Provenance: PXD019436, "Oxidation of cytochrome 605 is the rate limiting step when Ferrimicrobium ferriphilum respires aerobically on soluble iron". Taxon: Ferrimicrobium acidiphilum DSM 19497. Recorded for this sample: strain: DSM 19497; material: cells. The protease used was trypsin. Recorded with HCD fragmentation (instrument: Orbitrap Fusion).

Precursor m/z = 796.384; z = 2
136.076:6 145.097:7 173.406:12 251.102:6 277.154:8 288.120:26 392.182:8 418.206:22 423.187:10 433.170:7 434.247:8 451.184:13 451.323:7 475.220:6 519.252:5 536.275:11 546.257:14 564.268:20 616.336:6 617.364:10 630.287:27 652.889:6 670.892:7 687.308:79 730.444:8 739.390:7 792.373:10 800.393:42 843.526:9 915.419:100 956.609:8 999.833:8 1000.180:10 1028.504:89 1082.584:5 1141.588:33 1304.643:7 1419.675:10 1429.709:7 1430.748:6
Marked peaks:
y4	418.206
y6 +PD	630.287
y7 +G	687.308
y8 +L	800.393
y9 +D	915.419
y10 +I	1028.504
y11 +L	1141.588
y12 +Y	1304.643
y13 +D	1419.675
b3 +TAD	288.120
b4 +Y	451.184
b5 +L	564.268
b7 +ID	792.373
y8-NH3^2	392.182
b4-H2O	433.170
b5-H2O	546.257
a2	145.097
a4	423.187
a5	536.275
int. YL	277.154
immonium Y	136.076
First choice: TADYLIDLGPDGGER
Probability correct: 0.99
Modifications: none
Theoretical neutral mass: 1590.7526 Da
Intensity explained: 79%
Cleavages seen: 9 of 14
Protein: UvrABC system protein A (uvrA, A0A0D8FX64)
Position in protein: 900-914
Residues whose order the peaks leave open: T1-A2, P10-D11, G12-R15